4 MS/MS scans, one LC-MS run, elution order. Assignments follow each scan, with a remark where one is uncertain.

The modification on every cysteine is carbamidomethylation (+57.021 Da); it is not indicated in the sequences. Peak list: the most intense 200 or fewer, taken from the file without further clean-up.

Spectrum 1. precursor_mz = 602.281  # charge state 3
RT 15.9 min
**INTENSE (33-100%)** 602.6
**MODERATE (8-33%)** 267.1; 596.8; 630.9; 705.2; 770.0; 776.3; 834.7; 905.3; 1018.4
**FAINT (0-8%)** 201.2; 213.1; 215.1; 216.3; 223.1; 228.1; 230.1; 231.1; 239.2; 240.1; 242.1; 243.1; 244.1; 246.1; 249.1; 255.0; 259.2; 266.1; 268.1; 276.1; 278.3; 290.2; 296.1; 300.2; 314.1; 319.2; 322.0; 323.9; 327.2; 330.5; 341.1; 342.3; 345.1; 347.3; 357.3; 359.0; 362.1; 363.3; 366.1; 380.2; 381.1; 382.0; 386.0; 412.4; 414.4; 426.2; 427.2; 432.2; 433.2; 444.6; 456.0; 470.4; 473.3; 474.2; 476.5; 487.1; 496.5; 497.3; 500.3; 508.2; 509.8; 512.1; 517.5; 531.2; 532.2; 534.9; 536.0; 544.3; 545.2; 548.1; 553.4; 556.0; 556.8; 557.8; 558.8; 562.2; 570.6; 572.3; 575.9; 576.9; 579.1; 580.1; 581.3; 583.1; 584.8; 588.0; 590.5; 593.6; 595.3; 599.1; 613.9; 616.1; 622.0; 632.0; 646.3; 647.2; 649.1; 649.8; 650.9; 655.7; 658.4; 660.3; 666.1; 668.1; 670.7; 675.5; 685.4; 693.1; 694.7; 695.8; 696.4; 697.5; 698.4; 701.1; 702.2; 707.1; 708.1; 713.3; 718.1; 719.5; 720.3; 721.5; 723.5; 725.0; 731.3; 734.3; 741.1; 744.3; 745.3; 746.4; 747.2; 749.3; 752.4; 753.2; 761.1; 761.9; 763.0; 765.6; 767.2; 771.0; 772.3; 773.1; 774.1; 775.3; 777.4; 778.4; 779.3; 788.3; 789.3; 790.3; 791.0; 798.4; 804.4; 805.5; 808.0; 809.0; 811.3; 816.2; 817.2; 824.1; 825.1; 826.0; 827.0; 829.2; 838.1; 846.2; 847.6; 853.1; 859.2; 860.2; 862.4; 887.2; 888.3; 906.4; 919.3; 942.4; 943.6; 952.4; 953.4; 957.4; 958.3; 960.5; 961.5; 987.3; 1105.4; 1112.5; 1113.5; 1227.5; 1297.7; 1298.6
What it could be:
1) HELQANCYE[Methyl]EVKDR [0.45]
2) HELQANCYEEVK[Methyl]DR [0.30]
3) HELQANCYEE[Methyl]VKDR [0.05]
4) HELQANCYEEVKD[Methyl]R [0.05]
From protein: Cofilin-1 (CFL1, P23528)
Residues: 133-146
Fragment ions (top candidate):
ion	m/z
a(2)	239.2
b(2)-H2O	249.1
b(2)	267.1
b(3)	380.2
b(7)++	427.2
b(4)	508.2
y(9)++	613.9
y(5)	646.3
y(5) iso1	647.2
y(11)++	713.3
y(12)++	770.0
y(6)	789.3
y(6) iso1	790.3
b(13)++	816.2
y(13)++	834.7
y(7)	952.4
y(7) iso1	953.4
y(8)	1112.5
y(8) iso1	1113.5
y(10)	1297.7
y(10) iso1	1298.6

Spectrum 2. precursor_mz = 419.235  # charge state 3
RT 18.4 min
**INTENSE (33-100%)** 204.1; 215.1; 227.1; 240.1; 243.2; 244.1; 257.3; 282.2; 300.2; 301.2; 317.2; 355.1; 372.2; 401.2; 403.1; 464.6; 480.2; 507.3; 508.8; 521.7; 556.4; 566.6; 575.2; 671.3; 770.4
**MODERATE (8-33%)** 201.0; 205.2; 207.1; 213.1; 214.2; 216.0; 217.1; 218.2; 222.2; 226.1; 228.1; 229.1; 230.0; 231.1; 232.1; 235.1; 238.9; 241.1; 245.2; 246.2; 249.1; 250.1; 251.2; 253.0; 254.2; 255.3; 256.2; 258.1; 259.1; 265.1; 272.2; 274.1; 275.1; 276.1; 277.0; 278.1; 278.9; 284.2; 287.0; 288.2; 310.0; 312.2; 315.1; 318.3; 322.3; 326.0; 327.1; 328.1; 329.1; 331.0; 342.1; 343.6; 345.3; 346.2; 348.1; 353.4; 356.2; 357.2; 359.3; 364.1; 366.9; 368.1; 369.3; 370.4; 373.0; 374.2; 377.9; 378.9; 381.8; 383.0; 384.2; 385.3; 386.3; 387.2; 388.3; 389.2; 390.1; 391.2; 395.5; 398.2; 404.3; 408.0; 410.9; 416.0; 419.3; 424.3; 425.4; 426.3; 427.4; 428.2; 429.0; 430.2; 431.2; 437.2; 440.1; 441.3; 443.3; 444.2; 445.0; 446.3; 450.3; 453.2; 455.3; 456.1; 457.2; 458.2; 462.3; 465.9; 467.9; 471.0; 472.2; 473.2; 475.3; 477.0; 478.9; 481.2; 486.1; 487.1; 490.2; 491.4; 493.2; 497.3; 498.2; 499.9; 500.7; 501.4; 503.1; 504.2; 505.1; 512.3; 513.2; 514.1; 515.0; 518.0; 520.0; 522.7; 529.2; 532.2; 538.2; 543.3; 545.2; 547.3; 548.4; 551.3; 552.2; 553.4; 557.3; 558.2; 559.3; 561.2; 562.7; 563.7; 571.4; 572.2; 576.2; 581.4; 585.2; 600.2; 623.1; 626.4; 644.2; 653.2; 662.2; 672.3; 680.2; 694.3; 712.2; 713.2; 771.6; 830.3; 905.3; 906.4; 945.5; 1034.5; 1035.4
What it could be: unassigned

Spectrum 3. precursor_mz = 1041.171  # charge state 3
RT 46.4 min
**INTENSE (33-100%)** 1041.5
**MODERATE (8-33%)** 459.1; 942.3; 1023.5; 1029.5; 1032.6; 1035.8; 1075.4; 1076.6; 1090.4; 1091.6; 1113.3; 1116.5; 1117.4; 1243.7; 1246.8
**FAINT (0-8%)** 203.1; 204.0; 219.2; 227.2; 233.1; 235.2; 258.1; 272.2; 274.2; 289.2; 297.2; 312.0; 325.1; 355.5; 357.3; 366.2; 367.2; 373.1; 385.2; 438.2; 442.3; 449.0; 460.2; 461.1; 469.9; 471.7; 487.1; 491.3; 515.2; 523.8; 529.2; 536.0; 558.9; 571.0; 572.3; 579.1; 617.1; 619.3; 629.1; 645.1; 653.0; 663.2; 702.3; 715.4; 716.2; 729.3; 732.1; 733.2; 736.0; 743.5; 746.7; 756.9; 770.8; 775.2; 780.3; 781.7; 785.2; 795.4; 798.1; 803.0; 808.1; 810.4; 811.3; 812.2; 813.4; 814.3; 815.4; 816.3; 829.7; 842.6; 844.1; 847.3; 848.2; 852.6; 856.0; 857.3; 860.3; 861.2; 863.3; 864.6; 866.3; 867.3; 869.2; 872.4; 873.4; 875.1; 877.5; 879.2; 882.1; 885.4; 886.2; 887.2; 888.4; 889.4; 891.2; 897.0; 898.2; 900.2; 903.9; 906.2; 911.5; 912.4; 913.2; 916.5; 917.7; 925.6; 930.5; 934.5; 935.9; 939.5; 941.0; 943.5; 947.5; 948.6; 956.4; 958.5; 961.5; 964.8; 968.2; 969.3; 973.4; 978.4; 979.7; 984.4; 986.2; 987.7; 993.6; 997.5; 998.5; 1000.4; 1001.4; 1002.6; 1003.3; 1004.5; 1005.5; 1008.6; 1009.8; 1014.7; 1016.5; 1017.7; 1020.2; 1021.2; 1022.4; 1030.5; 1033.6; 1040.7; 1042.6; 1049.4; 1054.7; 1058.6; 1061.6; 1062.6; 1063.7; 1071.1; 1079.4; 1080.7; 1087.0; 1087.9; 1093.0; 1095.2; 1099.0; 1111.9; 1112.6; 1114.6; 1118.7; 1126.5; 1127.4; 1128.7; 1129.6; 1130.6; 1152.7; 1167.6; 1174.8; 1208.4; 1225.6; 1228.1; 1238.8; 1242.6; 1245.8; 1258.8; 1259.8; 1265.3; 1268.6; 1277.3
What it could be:
1) AHTPTPGIYM[Oxidation]GRPTHSGGGGGGGGGGGGGGGGRRR picked at isotope +2 [0.50]
2) AHTPTP[Oxidation]GIYMGRPTHSGGGGGGGGGGGGGGGGRRR picked at isotope +2 [0.40]
3) AHTP[Oxidation]TPGIYMGRPTHSGGGGGGGGGGGGGGGGRRR picked at isotope +2 [0.05]
From protein: Transformer-2 protein homolog alpha (TRA2A, Q13595)
Residues: 200-234
Fragment ions (top candidate):
ion	m/z
y(7)	715.4
y(9)	829.7
y(23)++	911.5
y(14)	1114.6
b(25)++	1117.4
b(27)++	1174.8

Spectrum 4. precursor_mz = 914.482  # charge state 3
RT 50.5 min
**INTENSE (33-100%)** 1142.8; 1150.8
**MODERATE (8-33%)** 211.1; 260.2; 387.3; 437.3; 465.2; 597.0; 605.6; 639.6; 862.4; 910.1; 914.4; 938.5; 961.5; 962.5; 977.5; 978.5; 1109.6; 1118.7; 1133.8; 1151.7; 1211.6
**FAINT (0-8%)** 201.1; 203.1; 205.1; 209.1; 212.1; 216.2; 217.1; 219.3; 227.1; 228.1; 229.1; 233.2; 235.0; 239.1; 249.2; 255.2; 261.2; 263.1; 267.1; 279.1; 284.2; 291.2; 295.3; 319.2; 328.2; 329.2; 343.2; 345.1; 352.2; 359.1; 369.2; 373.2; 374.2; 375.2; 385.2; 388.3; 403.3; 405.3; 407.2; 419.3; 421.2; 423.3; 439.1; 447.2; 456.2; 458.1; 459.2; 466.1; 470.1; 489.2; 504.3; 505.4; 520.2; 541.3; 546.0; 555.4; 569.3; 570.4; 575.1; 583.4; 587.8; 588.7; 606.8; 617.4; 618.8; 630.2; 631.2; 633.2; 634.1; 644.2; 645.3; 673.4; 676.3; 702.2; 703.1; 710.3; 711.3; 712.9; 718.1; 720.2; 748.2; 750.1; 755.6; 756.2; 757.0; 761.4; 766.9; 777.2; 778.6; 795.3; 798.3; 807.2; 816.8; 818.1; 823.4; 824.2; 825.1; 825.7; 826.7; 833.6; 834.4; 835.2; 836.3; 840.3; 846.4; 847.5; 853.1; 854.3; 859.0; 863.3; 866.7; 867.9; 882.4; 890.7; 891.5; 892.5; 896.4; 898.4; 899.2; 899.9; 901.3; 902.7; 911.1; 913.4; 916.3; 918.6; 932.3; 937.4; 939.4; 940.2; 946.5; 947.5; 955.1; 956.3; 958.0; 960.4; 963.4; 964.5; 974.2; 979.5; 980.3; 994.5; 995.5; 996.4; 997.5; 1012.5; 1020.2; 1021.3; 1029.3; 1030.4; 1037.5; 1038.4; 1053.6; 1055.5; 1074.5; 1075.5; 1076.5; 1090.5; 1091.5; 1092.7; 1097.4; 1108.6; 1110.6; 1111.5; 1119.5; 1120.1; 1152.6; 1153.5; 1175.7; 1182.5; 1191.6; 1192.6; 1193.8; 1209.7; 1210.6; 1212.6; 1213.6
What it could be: none found

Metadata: Organism: Homo sapiens. Protease: trypsin. These are HCD spectra acquired on Orbitrap Fusion Lumos. MS2 resolution: low (0.5 m/z tolerance).